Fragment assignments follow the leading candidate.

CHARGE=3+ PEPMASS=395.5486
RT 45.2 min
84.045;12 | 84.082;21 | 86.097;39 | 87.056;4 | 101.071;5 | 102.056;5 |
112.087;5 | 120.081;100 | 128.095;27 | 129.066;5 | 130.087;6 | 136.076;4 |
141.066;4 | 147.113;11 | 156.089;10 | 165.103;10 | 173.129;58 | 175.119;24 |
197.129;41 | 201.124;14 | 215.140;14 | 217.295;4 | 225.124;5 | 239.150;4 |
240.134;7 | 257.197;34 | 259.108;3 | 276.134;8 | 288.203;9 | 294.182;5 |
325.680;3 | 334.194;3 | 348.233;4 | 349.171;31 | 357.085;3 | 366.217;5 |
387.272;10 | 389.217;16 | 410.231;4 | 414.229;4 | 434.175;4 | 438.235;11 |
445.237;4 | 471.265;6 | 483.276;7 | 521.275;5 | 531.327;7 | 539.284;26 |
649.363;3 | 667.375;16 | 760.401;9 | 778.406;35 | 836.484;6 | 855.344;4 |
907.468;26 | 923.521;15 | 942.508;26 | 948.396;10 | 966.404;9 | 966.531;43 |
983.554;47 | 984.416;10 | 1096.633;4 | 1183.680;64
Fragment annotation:
ion	m/z
Imm-E-H2O	84.045
Imm-K-NH3	84.082
Imm-L/I	86.097
Imm-Q	101.071
a1	102.056
Imm-F	120.081
y1-NH3	130.087
y1	147.113
a2	215.140
b2-H2O	225.124
y2	294.182
y6-NH3++	325.680
y6++	334.194
y7-H2O++	389.217
y4	438.235
y5-H2O	521.275
y5	539.284
y6-H2O	649.363
y6	667.375
y7-NH3	778.406
y8	942.508
Proposed peptide: ELFQKTGSFK
Reliability: 0.99
Mods: none; Formula: C55H85N13O16; Error: +0.2 ppm; Explained intensity: 38%; Bond coverage: 6 of 9; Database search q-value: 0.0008

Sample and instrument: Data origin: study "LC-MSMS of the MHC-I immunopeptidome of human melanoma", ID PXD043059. The material is from Homo sapiens. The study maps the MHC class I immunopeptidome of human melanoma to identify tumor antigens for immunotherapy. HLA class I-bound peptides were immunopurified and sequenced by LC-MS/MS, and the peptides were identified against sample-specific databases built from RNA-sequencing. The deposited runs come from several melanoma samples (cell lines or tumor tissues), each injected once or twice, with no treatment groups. The peptides were analyzed without enzymatic digestion. Spectra from orbitrap.